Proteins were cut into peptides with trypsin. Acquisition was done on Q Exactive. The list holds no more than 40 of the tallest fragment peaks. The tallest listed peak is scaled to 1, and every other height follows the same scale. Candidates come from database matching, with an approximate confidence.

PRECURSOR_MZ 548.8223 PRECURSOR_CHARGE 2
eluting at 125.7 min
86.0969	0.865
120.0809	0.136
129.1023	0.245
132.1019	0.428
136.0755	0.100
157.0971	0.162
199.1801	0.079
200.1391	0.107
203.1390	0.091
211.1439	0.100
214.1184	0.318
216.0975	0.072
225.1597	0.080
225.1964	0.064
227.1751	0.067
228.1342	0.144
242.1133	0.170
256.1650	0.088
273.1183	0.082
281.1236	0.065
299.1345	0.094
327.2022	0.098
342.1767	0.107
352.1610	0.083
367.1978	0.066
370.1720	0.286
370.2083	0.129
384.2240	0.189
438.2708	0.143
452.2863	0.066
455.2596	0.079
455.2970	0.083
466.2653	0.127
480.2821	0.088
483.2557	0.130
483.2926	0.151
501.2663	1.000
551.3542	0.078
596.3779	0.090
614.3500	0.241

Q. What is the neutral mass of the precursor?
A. Computed: 1095.630 Da. Method: (m/z − 1.00728) × 2.

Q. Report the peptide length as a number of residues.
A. 12 amino acid residues.

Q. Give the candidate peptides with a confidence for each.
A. GVVNILPGSGAL (secure)

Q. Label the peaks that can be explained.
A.
mz,ion
501.2663,y6
86.0969,imm(L/I)
132.1019,y1
214.1184,VN internal
370.1720,PGSGA internal
129.1023,a2
614.3500,y7
242.1133,PGS internal
157.0971,b2
483.2926,b5
228.1342,NI internal
438.2708,NILP internal
483.2557,y6-18
370.2083,b4
466.2653,b5-17
200.1391,NI-28 internal
211.1439,LP internal
327.2022,VNI internal
299.1345,PGSG internal
203.1390,y2
596.3779,b6
256.1650,b3
455.2970,a5
273.1183,GSGA internal
199.1801,IL-28 internal
216.0975,SGA internal
227.1751,IL internal

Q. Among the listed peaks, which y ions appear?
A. y1, y2, y6 and y7.

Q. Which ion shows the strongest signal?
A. The m/z 501.2663 peak is y6, meaning the last 6 residues (PGSGAL), charge 1+.